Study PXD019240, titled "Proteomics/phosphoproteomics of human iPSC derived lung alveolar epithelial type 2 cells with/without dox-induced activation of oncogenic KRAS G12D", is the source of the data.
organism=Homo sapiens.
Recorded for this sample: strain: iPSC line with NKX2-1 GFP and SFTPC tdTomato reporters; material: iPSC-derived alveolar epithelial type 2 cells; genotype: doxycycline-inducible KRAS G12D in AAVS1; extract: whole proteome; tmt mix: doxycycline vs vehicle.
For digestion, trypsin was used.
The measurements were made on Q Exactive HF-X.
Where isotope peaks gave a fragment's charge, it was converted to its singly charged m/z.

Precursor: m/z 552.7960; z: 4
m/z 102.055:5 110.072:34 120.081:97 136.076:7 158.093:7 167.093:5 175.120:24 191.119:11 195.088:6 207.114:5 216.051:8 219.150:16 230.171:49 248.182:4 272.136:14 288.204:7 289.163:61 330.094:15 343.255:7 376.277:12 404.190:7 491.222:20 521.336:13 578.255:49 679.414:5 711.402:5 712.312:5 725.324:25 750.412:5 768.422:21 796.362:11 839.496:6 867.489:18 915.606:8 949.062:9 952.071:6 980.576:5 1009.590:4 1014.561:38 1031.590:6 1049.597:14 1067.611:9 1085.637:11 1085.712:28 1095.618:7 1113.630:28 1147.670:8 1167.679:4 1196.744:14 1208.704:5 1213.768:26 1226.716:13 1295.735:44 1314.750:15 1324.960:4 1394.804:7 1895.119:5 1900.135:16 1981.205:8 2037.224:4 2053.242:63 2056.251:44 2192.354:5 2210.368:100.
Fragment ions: [(175.12, "y1"), (289.16, "y2"), (404.19, "y3"), (491.22, "y4"), (578.26, "y5"), (725.32, "y6"), (796.36, "y7"), (1014.56, "b7"), (1113.63, "b8"), (1226.72, "b9"), (158.09, "y1-NH3"), (272.14, "y2-NH3"), (1095.62, "b8-H2O"), (1208.70, "b9-H2O"), (1295.74, "b10-H2O"), (1394.80, "b11-H2O"), (219.15, "a2"), (1085.64, "a8"), (167.09, "internal GH-CO"), (195.09, "internal GH"), (711.40, "internal HTK(tmt)D"), (110.07, "immonium H"), (120.08, "immonium F"), (230.17, "whole tag")]
Candidates:
1. FVGHTK(tmt)DVLSVAFSSDNR - 99%
Modified residues: a TMT 6/10/11-plex tag on K6
Molecular formula: C95[13C]4H155N26[15N]O30
Theoretical neutral mass: 2207.1538 Da
Explained intensity: 51%
Bond coverage: 10 of 17
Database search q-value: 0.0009
Protein's organism: Homo sapiens